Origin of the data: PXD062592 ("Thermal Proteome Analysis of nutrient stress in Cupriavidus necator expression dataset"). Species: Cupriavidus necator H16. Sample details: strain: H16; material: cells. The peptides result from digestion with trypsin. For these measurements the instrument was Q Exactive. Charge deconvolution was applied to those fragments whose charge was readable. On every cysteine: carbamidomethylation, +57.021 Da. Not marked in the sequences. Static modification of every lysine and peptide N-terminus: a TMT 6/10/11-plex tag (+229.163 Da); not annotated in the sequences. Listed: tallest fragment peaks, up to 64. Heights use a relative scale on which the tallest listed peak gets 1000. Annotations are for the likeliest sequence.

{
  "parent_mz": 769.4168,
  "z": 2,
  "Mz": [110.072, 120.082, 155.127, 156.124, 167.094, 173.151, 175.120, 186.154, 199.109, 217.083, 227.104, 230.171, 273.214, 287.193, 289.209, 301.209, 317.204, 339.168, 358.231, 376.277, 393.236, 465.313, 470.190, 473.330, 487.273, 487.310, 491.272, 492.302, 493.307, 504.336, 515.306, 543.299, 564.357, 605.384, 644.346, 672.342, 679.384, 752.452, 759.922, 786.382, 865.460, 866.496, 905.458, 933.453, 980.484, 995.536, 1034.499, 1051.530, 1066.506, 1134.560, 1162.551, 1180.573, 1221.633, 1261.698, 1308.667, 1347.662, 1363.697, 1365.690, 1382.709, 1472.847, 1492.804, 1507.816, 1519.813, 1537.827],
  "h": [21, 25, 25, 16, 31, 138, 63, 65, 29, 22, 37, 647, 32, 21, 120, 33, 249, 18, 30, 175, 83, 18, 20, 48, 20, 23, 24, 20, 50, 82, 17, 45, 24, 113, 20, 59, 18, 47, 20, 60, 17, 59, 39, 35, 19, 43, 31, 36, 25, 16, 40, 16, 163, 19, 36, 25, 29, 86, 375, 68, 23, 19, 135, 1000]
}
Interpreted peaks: 120.082 is imm. F, 230.171 is whole tag, 289.209 is a1, 317.204 is b1, 376.277 is y1, 470.190 is PEEN internal, 487.310 is y2-NH3, 504.336 is y2, 515.306 is a3, 543.299 is b3, 605.384 is y3, 644.346 is a4, 672.342 is b4, 752.452 is y4, 786.382 is b5, 866.496 is y5, 905.458 is a6, 933.453 is b6, 995.536 is y6, 1034.499 is b7, 1134.560 is a8, 1162.551 is b8, 1221.633 is y8, 1537.827 is prec
Call: SPEENFTQK (0.99)
Mass error: +0.1 ppm
Bond coverage: 7 of 8
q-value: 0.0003
From protein: Large ribosomal subunit protein uL4 (rplD, Q0K620)
Measured neutral mass: 1536.819 Da
Stretches of unproven order: P2-E3